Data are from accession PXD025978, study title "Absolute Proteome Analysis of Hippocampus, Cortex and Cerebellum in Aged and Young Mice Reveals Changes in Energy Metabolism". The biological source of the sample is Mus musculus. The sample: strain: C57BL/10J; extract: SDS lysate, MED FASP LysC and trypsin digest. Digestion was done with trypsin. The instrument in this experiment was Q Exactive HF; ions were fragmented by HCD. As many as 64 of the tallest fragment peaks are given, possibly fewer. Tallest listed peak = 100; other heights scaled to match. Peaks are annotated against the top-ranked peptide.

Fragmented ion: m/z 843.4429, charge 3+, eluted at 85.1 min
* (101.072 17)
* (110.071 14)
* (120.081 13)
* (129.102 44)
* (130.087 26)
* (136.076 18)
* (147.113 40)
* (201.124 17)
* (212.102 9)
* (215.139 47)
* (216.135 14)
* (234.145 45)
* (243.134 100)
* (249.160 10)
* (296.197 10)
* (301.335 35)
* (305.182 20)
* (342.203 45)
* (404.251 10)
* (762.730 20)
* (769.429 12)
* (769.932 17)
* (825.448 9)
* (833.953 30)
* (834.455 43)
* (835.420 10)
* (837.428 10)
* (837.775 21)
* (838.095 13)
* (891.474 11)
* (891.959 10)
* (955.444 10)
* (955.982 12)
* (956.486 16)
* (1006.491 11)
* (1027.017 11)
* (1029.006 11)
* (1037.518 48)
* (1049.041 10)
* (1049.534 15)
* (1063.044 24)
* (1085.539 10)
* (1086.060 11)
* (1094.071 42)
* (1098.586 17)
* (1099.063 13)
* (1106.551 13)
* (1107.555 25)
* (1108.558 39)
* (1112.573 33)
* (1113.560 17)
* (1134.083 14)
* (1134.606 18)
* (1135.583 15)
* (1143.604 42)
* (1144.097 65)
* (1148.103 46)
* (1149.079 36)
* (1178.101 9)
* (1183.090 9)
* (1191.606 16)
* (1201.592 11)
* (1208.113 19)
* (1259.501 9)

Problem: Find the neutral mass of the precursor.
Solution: In daltons, 2527.307, from (m/z − 1.00728) × 3.

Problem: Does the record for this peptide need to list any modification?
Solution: No, there is none to report.

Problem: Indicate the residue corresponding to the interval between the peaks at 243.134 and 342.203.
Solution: Taking the difference yields 99.069, in agreement with valine (V), residue mass 99.068.

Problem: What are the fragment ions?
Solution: 147.113 = y1 +K; 234.145 = y2 +S; 305.182 = y3 +A; 404.251 = y4 +V; 769.429 = y14++; 833.953 = y15++ +E; 891.474 = y16++ +D; 955.982 = y17++ +E; 1037.518 = y18++ +Y; 1094.071 = y19++ +L; 1143.604 = y20++ +V; 762.730 = y20+++; 1208.113 = y21++ +E; 243.134 = b2 +IE; 342.203 = b3 +V; 1006.491 = b17++; 1063.044 = b18++ +L; 1112.573 = b19++ +V; 1148.103 = b20++ +A; 1191.606 = b21++ +S; 129.102 = y1-H2O; 130.087 = y1-NH3; 216.135 = y2-H2O; 825.448 = y15-NH3++; 1029.006 = y18-NH3++; 1085.539 = y19-NH3++; 1134.606 = y20-H2O++; 1183.090 = b21-NH3++; 215.139 = a2; 837.428 = precursor-H2O+++; 837.775 = precursor-NH3+++; 101.072 = Imm-Q; 120.081 = Imm-F; 136.076 = Imm-Y; 769.932 = y14++ M+1; 834.455 = y15++ M+1; 956.486 = y17++ M+1; 1144.097 = y20++ M+1

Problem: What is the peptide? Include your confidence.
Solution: IEVLYEDEGFRSRQFAALVASK (99%)